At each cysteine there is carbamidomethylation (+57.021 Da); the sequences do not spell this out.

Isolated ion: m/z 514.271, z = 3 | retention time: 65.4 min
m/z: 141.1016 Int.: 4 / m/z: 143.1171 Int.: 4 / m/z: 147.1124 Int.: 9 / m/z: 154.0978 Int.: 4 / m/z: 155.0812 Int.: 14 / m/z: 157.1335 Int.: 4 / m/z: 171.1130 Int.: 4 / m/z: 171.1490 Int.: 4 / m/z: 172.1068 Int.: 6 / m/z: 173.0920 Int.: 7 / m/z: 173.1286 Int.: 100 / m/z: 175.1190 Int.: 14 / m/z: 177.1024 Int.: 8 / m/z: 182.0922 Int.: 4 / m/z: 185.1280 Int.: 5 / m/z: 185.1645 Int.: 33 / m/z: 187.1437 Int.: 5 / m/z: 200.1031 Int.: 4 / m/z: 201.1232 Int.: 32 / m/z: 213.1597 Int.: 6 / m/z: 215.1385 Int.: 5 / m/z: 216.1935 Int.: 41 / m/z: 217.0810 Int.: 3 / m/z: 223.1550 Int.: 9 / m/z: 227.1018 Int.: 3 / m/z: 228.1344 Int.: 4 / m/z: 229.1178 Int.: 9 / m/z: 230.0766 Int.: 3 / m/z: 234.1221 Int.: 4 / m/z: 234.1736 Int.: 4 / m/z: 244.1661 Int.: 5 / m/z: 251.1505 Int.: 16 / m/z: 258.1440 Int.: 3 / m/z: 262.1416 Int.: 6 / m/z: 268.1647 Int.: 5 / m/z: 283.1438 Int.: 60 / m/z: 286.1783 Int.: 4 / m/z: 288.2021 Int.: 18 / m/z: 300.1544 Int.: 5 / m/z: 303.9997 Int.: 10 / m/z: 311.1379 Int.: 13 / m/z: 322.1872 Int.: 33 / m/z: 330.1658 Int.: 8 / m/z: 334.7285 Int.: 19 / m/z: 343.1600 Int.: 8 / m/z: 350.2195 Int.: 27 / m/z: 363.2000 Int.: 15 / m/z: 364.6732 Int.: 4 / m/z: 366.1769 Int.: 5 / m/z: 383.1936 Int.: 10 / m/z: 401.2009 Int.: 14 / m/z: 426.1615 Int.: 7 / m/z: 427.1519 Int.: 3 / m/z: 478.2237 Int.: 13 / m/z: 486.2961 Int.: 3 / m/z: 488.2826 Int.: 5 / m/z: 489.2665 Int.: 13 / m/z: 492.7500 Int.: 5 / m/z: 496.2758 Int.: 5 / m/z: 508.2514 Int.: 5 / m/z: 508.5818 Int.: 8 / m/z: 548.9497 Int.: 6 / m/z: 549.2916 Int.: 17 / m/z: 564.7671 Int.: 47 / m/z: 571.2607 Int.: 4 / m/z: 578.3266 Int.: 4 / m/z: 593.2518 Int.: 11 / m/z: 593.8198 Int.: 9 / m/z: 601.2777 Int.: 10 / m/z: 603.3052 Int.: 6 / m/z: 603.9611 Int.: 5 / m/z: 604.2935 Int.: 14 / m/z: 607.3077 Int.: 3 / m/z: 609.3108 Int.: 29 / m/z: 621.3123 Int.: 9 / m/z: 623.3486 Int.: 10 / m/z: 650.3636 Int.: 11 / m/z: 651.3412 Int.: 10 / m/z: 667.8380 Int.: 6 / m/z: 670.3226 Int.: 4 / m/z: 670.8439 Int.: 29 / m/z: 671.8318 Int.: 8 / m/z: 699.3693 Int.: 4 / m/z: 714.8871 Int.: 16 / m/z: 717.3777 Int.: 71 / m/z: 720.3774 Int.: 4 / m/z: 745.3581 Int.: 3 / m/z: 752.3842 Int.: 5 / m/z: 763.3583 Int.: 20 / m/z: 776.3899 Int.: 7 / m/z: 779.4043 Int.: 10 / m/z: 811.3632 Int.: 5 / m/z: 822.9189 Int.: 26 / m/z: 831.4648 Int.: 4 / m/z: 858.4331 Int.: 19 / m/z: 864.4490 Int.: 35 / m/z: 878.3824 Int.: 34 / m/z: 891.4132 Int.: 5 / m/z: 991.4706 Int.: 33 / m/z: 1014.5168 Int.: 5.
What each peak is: y1 +R at 175.1190; y3 +TS at 363.2000; y4 +D at 478.2237; y5 +D at 593.2518; y7 +GL at 763.3583; y8 +D at 878.3824; y9 +I at 991.4706; y10^2 +H at 564.7671; y11^2 +L at 621.3123; y12^2 +V at 670.8439; y13^2 +V at 720.3774; b2 +TV at 201.1232; a2 at 173.1286; internal VLH at 350.2195; internal HID at 366.1769
Suggested sequence: TVVLHIDGLDDTSR - 0.99
Monoisotopic mass: 1539.7893 Da; Neutral mass: 1539.791 Da; Order taken from the database: G8-L9, T12-S13
Probably co-isolated: YFLDNLDK (2+), giving y1 at 147.1124; y2 at 262.1416; b2 at 311.1379; y4 at 489.2665; y5 at 604.2935; y6 at 717.3777; y7 at 864.4490

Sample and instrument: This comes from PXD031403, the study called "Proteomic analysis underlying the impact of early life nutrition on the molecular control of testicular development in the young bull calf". Sampled organism(s): Bos taurus. Experimental condition: material: testes parenchyma. The peptides come from proteins digested with trypsin. MS/MS on Q Exactive, fragmentation by HCD.